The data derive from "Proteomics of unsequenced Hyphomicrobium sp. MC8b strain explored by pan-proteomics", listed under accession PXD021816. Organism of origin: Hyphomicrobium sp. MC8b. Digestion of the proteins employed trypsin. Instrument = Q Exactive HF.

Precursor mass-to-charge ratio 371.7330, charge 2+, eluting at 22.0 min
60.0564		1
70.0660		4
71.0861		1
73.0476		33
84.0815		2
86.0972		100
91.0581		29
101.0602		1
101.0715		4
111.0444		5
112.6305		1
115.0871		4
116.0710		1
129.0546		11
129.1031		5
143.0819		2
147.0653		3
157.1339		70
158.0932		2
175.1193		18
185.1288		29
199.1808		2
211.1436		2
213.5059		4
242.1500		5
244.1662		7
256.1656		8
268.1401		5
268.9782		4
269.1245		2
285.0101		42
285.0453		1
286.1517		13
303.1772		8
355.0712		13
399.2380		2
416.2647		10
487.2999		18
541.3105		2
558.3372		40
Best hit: ALAAIQR
Certainty: moderate
Alternatives: AIAAIQR (very low)
Measured neutral mass: 741.451 Da
Ion assignments, taking the likeliest candidate:
175.1193,y1
303.1772,y2
416.2647,y3
487.2999,y4
558.3372,y5
185.1288,b2
256.1656,b3
158.0932,y1-NH3
286.1517,y2-NH3
399.2380,y3-NH3
541.3105,y5-NH3
157.1339,a2
115.0871,internal-AA-CO
143.0819,internal-AA
242.1500,internal-IQ
86.0972,imm(L/I)
101.0715,imm(Q)